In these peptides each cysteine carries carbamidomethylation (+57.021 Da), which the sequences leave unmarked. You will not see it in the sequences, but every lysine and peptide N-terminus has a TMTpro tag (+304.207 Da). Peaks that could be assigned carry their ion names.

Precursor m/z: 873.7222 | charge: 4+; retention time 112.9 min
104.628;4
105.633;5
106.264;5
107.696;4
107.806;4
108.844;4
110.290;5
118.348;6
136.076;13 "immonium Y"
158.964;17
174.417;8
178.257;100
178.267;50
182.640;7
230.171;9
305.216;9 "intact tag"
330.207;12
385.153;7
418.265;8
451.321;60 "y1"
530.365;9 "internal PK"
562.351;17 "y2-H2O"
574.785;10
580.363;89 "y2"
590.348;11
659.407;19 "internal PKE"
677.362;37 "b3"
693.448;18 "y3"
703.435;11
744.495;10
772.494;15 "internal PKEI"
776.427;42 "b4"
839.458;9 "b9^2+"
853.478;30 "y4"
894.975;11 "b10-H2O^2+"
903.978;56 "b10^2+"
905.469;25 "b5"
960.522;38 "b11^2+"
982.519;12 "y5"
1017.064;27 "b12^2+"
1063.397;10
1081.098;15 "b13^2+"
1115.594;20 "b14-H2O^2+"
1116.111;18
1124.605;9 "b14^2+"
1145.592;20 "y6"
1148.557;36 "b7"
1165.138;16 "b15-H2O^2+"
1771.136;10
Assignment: EGWVEQDPKEILQSVYECIEK [confident, 99%]
Modifications: only the fixed ones | Calculated monoisotopic mass: 3490.8476 Da | Precursor error: +3.5 ppm | Share of listed intensity explained: 66% | Bonds covered: 16 of 20 | From protein: Glycerol kinase (Gk, Q64516) | Position in protein: 50-70 | Neutral mass: 3490.860 Da | Order not fixed by the main ion series: E1-W3, Q6-D7, P8-K9

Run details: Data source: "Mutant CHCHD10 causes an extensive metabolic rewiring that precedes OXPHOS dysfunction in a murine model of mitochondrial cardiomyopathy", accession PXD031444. In terms of species, the sample is from Mus musculus. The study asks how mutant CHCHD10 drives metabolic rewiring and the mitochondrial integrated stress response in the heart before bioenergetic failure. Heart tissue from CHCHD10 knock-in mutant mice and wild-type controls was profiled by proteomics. Sample conditions: material: heart. The peptides come from proteins digested with trypsin. Spectra were acquired by HCD fragmentation; the instrument was Orbitrap Fusion Lumos.